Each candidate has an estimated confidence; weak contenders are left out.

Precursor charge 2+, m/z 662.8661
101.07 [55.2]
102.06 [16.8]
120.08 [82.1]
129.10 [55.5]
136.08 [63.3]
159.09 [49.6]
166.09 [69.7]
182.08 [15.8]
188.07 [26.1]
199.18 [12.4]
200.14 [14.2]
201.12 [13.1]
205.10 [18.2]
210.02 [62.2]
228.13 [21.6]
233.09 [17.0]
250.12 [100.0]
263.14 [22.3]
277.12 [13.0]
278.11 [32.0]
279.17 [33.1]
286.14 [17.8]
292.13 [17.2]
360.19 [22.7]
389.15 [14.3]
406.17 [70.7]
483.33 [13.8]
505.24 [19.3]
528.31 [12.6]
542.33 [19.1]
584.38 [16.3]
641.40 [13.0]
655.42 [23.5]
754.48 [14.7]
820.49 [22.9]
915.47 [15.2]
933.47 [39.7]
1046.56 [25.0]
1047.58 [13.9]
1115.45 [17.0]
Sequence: NYQVATKQLLF
Est. probability: 99%
Close rivals: none in contention
Mods: none
Calculated monoisotopic mass: 1323.7187 Da
Precursor mass error: -0.8 ppm
Intensity explained: 59%
Cleavages seen: 6 of 10
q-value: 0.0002
From protein: Rabankyrin-5 (ANKFY1, Q9P2R3)
Residues: 1082-1092
Taxon: Homo sapiens
Precursor neutral mass: 1323.718 Da
Order not shown by the fragments: N1-Y2, A5-Q8
Assignments:
ion	m/z
a2	250.12
F immonium	120.08
b3	406.17
y1	166.09
Y immonium	136.08
Q immonium	101.07
b8	933.47
y2	279.17
b2	278.11
b9	1046.56
y7	820.49
int QV	228.13
b4	505.24
int YQ	292.13
b8-H2O	915.47
b3-NH3	389.15
int QV-CO	200.14
int KQLL	483.33

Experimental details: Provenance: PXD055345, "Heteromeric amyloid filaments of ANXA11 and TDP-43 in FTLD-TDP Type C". The biological source of the sample is Homo sapiens. Cleaved with chymotrypsin. Instrument: Q Exactive Plus (fragmentation by HCD).